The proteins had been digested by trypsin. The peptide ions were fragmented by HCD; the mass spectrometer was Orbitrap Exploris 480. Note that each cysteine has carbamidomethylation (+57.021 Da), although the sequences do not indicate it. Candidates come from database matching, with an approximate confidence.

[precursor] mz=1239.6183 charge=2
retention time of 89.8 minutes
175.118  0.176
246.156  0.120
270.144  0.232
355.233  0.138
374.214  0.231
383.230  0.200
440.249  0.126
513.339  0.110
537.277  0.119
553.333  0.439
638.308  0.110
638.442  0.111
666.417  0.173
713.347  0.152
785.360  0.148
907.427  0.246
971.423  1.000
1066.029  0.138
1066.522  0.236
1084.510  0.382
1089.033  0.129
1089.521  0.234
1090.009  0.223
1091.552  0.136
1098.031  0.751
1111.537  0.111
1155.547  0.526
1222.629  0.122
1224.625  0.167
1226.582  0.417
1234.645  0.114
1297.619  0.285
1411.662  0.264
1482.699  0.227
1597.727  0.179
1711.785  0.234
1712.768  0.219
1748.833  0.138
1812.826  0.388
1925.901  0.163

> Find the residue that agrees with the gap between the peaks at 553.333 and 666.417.
The residue mass of leucine or isoleucine (L/I) is 113.084, which matches the gap of 113.084.

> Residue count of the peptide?
25 residues.

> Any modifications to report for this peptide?
Yes; oxidation on M19.

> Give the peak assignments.
175.118 → y1
246.156 → y2
270.144 → internal PTA
374.214 → y4
383.230 → internal IPTA
537.277 → y5
553.333 → b6
666.417 → b7
785.360 → y7
907.427 → y9-CH4SO
971.423 → y9
1066.029 → y22-CH4SO^2
1066.522 → y22-CH4SO^2 iso1
1084.510 → y10
1091.552 → y11-CH4SO
1098.031 → y22^2
1155.547 → y11
1226.582 → y12
1234.645 → b13-H2O
1297.619 → y13
1411.662 → y14
1482.699 → y15
1597.727 → y16
1812.826 → y18
1925.901 → y19

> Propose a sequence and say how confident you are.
{"LGIPTALTNDANAAAIGEM[Oxidation]TYGAAR": "99%"}